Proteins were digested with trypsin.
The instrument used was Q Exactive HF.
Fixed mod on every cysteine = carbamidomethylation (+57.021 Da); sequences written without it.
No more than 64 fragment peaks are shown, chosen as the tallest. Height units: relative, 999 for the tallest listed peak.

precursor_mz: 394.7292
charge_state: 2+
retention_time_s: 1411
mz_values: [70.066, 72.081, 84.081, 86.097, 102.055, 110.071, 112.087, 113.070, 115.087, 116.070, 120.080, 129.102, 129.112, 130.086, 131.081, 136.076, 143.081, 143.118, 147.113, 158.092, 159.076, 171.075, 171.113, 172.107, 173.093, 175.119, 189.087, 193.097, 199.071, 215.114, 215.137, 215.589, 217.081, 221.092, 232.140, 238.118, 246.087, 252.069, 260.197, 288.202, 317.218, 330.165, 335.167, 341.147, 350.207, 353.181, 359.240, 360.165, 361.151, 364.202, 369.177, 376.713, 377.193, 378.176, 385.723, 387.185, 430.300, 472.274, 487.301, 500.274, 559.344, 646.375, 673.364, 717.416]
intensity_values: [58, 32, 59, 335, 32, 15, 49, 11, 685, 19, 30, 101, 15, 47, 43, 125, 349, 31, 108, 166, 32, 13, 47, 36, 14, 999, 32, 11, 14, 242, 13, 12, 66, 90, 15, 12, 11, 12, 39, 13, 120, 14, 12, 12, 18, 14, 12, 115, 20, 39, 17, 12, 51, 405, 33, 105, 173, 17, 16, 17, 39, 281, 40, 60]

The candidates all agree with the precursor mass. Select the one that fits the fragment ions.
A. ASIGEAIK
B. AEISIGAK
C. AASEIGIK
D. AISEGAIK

The answer is C.

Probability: 0.99
Assigned peaks: 84.081 [imm(K-NH3)], 86.097 [imm(L/I)], 102.055 [imm(E)], 115.087 [a2], 129.102 [y1-H2O], 130.086 [y1-NH3], 131.081 [internal-AS-CO], 143.081 [b2], 143.118 [internal-IG-CO], 147.113 [y1], 159.076 [internal-AS], 171.113 [internal-IG], 189.087 [internal-SE-CO], 199.071 [internal-SE-H2O], 217.081 [internal-SE], 260.197 [y2], 317.218 [y3], 330.165 [internal-SEI], 341.147 [b4-H2O], 350.207 [y7-H2O++], 385.723 [parent-H2O++], 387.185 [internal-SEIG], 430.300 [y4], 559.344 [y5], 646.375 [y6], 717.416 [y7]